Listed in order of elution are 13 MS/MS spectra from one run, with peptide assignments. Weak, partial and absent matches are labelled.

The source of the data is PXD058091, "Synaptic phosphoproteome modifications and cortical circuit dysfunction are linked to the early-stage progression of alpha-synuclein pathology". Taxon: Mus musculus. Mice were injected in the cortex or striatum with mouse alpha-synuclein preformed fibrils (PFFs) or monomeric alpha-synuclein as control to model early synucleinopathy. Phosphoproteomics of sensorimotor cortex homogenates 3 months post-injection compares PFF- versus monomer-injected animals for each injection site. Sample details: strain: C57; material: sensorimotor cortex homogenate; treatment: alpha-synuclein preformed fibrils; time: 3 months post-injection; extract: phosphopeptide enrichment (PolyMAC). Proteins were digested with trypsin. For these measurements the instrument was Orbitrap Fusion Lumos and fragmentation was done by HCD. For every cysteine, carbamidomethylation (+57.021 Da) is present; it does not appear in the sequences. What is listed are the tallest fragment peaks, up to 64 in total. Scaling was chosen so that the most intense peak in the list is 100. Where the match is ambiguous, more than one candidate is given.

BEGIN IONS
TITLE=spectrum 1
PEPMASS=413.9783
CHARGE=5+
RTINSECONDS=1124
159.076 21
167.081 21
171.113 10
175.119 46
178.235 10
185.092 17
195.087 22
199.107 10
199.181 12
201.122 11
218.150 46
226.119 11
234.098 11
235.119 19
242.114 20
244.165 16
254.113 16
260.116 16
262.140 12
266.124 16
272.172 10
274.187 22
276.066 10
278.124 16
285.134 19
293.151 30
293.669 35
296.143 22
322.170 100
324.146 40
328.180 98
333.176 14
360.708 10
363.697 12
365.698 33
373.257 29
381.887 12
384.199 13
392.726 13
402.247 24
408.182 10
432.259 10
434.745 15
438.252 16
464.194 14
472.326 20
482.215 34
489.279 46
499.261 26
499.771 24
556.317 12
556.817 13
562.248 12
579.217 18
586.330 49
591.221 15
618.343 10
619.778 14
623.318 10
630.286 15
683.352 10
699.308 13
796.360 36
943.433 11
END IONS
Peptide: HWTGADCGTHFPHNDDAK (prob. 0.99)
Cleavages seen: 9 of 17
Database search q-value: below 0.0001
Organism: Mus musculus
Neutral mass: 2064.855 Da
Interpreted peaks:
201.122: y2-NH3
218.150: y2
266.124: y7+++
324.146: b2
333.176: y3
482.215: b4
562.248: y5
619.778: y11++
699.308: y6
796.360: y7
943.433: y8

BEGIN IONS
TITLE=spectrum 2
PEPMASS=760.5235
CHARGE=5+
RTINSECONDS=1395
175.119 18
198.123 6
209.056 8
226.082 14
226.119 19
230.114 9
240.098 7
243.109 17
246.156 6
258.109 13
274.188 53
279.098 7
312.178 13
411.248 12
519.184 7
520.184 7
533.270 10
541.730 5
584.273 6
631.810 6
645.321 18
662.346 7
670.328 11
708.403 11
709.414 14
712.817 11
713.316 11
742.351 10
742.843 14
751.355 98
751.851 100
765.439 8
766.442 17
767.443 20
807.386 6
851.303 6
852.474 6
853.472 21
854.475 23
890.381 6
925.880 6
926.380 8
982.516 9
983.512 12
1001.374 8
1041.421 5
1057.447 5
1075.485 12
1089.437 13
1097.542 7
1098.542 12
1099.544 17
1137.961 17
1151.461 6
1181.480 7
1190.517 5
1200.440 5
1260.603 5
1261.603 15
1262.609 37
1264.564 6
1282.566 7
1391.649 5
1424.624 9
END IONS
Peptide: NQPQLCAGHTCGLSPPDDCEHPHDHMHHGSDVR (prob. 0.90)
Cleavages seen: 13 of 32
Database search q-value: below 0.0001
Organism: Mus musculus
Neutral mass: 3797.581 Da
Interpreted peaks:
175.119: y1
226.082: b2-NH3
230.114: y4-NH3++
243.109: b2
274.188: y2
533.270: y5
670.328: y6
712.817: y12++
713.316: y12++ M+1
807.386: y7
925.880: y15++
926.380: y15++ M+1
1075.485: y9
1089.437: y18++
1137.961: y19++
1181.480: y20++
1190.517: y10
1424.624: y12

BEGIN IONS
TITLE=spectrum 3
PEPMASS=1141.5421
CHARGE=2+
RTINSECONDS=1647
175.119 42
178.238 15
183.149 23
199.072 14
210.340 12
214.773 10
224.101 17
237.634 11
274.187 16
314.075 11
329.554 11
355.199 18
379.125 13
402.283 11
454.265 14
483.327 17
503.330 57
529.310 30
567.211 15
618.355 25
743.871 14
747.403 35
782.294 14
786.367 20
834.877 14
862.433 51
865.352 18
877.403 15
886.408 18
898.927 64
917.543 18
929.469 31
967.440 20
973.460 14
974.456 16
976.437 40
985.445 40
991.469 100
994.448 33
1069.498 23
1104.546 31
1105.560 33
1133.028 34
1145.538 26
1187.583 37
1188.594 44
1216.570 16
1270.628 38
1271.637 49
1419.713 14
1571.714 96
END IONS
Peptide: GSPIVQEPEEASEPKEESSPR (prob. 0.90)
Cleavages seen: 8 of 20
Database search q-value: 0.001
Organism: Mus musculus
Neutral mass: 2281.070 Da
Interpreted peaks:
175.119: y1
224.101: b3-H2O
355.199: b4
454.265: b5
786.367: y14++
929.469: y8
1069.498: y19++
1133.028: precursor-NH3++
1145.538: y10
1216.570: y11
1571.714: y14

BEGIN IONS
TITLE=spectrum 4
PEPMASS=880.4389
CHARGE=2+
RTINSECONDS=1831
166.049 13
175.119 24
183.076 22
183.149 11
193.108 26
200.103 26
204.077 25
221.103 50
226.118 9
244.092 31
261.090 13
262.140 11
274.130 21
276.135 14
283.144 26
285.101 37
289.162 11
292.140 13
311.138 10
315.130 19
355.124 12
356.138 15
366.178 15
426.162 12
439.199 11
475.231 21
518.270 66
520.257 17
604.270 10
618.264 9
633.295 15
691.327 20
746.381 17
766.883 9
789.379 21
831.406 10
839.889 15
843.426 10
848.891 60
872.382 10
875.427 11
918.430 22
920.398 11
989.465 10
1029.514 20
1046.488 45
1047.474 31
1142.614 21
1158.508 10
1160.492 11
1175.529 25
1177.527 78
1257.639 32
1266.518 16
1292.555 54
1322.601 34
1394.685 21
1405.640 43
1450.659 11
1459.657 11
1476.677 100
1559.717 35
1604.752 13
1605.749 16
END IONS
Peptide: VEHHDLSVAGLQSPDR (prob. 0.90)
Cleavages seen: 6 of 15
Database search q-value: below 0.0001
Organism: Mus musculus
Neutral mass: 1758.863 Da
Interpreted peaks:
175.119: y1
366.178: b3
618.264: b5
843.426: y8
1029.514: y10
1142.614: y11
1257.639: y12
1394.685: y13
Likely interfering peptide: HM(+15.99)ALDMGNEIDTQNR [z=2] - b2 285.101, y2 289.162, b3 356.138, y4 518.270, y5 633.295, y6 746.381, y8 989.465, y9 1046.488, y10 1177.527, y11 1292.555, y12 1405.640, y13 1476.677

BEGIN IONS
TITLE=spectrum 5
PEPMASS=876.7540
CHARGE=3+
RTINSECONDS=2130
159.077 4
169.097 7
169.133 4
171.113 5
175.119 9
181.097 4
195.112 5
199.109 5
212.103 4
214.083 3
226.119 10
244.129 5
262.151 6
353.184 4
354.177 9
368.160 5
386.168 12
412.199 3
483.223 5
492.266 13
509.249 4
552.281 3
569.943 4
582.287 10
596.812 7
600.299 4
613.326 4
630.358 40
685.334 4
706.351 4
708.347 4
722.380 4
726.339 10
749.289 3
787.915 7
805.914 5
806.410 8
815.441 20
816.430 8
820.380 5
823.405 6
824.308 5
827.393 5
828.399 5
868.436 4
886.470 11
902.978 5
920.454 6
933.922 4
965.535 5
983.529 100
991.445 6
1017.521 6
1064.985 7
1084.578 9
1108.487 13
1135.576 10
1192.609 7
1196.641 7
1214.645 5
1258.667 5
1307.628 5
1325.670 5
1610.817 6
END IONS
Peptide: SSGAT(+79.97)PVSGPPPPSASSTPAGQPTAVSR (prob. 0.45) / S(+79.97)SGATPVSGPPPPSASSTPAGQPTAVSR (prob. 0.25) / SSGATPVS(+79.97)GPPPPSASSTPAGQPTAVSR (prob. 0.10) / SS(+79.97)GATPVSGPPPPSASSTPAGQPTAVSR (prob. 0.10)
The fragments leave the site open.
Organism: Mus musculus
Neutral mass: 2627.240 Da
Interpreted peaks (best match):
159.077: int. SA
169.097: int. PA
171.113: int. AV
175.119: y1
181.097: int. TP-H2O
195.112: int. PP
199.109: int. TP
214.083: b3-H2O
226.119: int. QP
244.129: int. VSG
262.151: y2
353.184: int. PPSA
354.177: int. PAGQ
386.168: b5-H3PO4
483.223: b6-H3PO4
492.266: y10++
552.281: int. PAGQPT
582.287: b7-H3PO4
613.326: y6-NH3
630.358: y6
726.339: b9-H3PO4
749.289: b8-H2O
805.914: y17++
806.410: y17++ M+1
815.441: y8
823.405: b10-H3PO4
824.308: b9
886.470: y9
902.978: y19++
920.454: b11-H3PO4
965.535: y10-H2O
983.529: y10
1084.578: y11
1610.817: y17

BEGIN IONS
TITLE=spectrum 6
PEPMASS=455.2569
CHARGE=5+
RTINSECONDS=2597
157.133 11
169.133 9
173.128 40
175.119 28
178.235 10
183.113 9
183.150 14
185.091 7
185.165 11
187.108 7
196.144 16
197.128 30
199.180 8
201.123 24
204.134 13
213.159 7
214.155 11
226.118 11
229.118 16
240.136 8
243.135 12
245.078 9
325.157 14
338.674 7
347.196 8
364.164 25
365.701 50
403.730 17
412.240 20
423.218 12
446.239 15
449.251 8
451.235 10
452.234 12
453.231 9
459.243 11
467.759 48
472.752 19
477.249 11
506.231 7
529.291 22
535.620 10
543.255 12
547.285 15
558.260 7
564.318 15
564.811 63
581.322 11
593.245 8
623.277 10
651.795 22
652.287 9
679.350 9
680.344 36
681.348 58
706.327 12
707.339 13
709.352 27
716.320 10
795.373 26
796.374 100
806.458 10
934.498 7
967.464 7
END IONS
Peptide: KVAAGHELQPLAIVDQRPSSR (prob. 0.99)
Cleavages seen: 10 of 20
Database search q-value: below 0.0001
Organism: Mus musculus
Neutral mass: 2271.248 Da
Interpreted peaks:
175.119: y1
338.674: b7-NH3++
365.701: y6++
403.730: b8++
423.218: y7++
446.239: y4
459.243: b9-NH3++
467.759: b9++
472.752: y8++
529.291: y9++
564.318: b6
564.811: y10++
806.458: b8
934.498: b9

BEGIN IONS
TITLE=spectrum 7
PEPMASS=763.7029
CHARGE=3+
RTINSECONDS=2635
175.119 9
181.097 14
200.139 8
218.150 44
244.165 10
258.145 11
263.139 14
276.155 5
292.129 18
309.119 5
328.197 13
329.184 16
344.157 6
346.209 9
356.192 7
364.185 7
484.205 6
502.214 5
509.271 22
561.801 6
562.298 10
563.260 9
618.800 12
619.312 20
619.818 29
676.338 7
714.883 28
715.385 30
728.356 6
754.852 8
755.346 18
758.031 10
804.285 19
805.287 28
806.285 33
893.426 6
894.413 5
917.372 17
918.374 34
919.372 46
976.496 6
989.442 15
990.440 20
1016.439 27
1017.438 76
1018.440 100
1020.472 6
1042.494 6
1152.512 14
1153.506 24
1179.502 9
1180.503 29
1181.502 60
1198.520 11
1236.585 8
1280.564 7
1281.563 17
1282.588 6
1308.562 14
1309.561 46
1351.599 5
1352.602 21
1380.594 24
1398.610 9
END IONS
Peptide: QSQVHLSWSPAEDHNSPIEK (prob. 0.60) / other (prob. 0.40)
Neutral mass: 2288.087 Da
Interpreted peaks:
258.145: y2-H2O
276.155: y2
344.157: b3
563.260: b5-NH3
618.800: y11++
676.338: b6-NH3
755.346: y13++
758.031: precursor-NH3+++
1236.585: y11

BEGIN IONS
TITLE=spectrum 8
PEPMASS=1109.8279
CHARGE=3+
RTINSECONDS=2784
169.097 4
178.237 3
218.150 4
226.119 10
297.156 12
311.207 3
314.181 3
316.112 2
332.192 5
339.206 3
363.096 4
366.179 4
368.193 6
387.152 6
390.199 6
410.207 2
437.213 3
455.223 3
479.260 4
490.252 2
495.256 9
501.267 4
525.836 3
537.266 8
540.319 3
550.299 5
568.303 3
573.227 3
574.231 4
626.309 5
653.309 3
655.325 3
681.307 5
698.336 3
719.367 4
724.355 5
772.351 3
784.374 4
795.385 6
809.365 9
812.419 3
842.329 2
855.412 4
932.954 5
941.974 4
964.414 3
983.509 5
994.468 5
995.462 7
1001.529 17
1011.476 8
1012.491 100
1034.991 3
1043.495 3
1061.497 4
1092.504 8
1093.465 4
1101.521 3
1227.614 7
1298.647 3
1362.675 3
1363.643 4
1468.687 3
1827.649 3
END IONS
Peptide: APQASICSDVDGFPTSQATS(+79.97)PEPGKKDEEAK (prob. 0.60) / APQASICSDVDGFPTS(+79.97)QATSPEPGKKDEEAK (prob. 0.10) / APQASICSDVDGFPTSQAT(+79.97)SPEPGKKDEEAK (prob. 0.10) / other (prob. 0.20)
The fragments leave the site open.
Organism: Mus musculus
Neutral mass: 3326.462 Da
Interpreted peaks (best match):
169.097: b2
218.150: y2
297.156: b3
363.096: int. CSD
368.193: b4
387.152: int. DVDG
437.213: b5-H2O
455.223: b5
501.267: y9++
550.299: b6-H2O
568.303: b6
574.231: y5-NH3
719.367: y6
983.509: y9-H2O
1001.529: y9
1043.495: y20-H3PO4++
1092.504: y20++
1227.614: y11

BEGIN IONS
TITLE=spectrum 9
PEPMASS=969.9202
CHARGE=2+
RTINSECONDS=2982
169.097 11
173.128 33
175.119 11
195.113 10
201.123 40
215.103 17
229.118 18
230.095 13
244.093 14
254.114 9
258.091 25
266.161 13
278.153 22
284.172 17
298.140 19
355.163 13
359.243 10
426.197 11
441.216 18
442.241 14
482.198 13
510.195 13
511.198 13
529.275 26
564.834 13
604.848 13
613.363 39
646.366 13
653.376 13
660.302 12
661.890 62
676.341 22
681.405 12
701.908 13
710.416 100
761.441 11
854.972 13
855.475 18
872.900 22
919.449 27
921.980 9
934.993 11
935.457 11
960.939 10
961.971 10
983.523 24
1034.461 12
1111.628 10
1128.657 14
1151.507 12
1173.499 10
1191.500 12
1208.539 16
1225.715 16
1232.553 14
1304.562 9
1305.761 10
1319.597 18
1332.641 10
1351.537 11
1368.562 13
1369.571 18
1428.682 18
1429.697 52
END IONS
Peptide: VDIDQCSSDGWFSGTHK (prob. 0.99)
Cleavages seen: 9 of 16
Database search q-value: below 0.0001
Organism: Mus musculus
Neutral mass: 1937.826 Da
Interpreted peaks:
215.103: b2
266.161: y2-H2O
284.172: y2
442.241: y4
529.275: y5
676.341: y6
919.449: y8
1034.461: y9
1191.500: y11-NH3
1208.539: y11
1351.537: y12-NH3
1368.562: y12
1369.571: y12 M+1

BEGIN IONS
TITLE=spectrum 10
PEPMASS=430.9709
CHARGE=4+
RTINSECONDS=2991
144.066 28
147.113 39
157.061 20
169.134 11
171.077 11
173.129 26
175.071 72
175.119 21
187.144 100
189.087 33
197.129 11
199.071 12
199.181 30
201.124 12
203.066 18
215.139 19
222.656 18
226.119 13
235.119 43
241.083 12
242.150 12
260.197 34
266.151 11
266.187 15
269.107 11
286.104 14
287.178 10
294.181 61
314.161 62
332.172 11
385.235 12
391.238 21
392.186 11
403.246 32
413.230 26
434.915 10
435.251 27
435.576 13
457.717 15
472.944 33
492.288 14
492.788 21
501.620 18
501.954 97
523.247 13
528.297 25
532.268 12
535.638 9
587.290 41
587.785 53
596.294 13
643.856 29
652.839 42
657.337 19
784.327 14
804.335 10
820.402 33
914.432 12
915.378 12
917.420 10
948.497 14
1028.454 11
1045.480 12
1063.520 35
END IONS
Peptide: DSTLLQDKYEHMLK (prob. 0.99)
Cleavages seen: 11 of 13
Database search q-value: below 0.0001
Neutral mass: 1719.854 Da
Interpreted peaks:
147.113: y1
175.071: a2
203.066: b2
260.197: y2
286.104: b3-H2O
391.238: y3
528.297: y4
532.268: y8++
587.290: y9-H2O++
587.785: y9-NH3++
596.294: y9++
652.839: y10++
657.337: y5
820.402: y6
948.497: y7
1063.520: y8

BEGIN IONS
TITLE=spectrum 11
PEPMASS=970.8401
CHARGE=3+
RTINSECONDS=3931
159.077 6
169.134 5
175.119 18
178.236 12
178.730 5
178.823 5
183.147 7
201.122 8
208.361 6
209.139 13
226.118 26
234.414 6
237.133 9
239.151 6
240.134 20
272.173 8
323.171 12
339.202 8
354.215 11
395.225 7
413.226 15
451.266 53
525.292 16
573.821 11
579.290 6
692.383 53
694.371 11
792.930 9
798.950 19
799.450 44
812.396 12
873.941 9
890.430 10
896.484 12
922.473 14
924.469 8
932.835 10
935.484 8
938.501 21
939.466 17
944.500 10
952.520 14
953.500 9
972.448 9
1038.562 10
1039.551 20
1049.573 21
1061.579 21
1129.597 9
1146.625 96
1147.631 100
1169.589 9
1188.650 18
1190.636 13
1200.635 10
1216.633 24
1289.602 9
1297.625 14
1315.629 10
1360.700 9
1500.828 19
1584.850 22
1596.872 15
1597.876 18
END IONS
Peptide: GAAGRPLS(+79.97)PPTTQPPQKPPPSYFAIVR (prob. 0.90)
Cleavages seen: 6 of 26
Organism: Mus musculus
Neutral mass: 2909.498 Da
Interpreted peaks:
175.119: y1
323.171: int. QPP
354.215: int. PQK
395.225: b9-H3PO4++
413.226: b5
451.266: int. PPQK
525.292: y9++
573.821: y10++
692.383: b8-H3PO4
798.950: y14++
873.941: b17-H2O++
922.473: b18-H2O++
935.484: y8-NH3
952.520: y8
1049.573: y9
1129.597: y10-NH3
1146.625: y10
1147.631: y10 M+1
1200.635: y22-H3PO4++
1216.633: b13-H3PO4
1596.872: y14
1597.876: y14 M+1

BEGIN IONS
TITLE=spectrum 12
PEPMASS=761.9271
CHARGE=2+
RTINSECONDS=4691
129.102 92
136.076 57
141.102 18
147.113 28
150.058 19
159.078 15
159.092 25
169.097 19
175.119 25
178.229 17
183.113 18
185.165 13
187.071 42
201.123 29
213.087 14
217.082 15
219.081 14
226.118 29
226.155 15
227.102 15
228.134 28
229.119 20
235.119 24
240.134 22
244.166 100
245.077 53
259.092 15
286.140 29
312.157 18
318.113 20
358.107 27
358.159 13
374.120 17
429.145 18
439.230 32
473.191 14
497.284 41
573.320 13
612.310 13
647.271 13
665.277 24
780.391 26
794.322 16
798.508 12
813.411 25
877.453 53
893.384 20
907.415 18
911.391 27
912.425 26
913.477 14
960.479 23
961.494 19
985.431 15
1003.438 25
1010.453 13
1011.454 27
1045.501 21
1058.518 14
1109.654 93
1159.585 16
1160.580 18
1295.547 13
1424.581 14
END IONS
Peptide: DAVQPDVLVSLAAPK (prob. 0.90)
Cleavages seen: 6 of 14
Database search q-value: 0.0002
Organism: Mus musculus
Neutral mass: 1521.840 Da
Interpreted peaks:
129.102: y1-H2O
147.113: y1
159.078: a2
187.071: b2
226.155: y2-H2O
244.166: y2
286.140: b3
798.508: y8
1109.654: y11

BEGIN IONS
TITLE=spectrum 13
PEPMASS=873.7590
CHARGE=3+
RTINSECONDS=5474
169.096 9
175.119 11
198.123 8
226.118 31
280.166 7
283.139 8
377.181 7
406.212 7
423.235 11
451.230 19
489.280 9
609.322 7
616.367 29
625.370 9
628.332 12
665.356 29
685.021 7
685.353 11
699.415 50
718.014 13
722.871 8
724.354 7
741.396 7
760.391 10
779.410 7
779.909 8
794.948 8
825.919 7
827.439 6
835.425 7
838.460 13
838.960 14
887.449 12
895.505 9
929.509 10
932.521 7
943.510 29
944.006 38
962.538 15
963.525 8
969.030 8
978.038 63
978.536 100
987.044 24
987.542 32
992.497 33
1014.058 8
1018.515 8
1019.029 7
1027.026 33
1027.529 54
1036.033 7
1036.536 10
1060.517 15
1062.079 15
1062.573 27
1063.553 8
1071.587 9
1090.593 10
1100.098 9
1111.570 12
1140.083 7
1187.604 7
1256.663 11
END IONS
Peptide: GS(+79.97)VGPAPSLSELDLRPPS(+79.97)PINLSR (prob. 0.98)
Cleavages seen: 9 of 23
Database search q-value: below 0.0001
Organism: Mus musculus
Neutral mass: 2618.255 Da
Interpreted peaks:
169.096: int. PA
175.119: y1
226.118: b3-H3PO4
283.139: b4-H3PO4
451.230: b6-H3PO4
489.280: y4
616.367: y11-H3PO4++
665.356: y11++
699.415: y6
722.871: y12++
779.410: y13++
779.909: b16-H3PO4++
794.948: y14-H3PO4++
835.425: b10-H3PO4
838.460: y15-H3PO4++
838.960: y15-H3PO4++ M+1
887.449: y15++
962.538: y9-H3PO4
987.044: y18-H3PO4++
987.542: y18-H3PO4++ M+1
1027.026: y18-H2O++
1027.529: y18-NH3++
1036.033: y18++
1036.536: y18++ M+1
1060.517: y9
1111.570: y20-NH3++
1140.083: y21-NH3++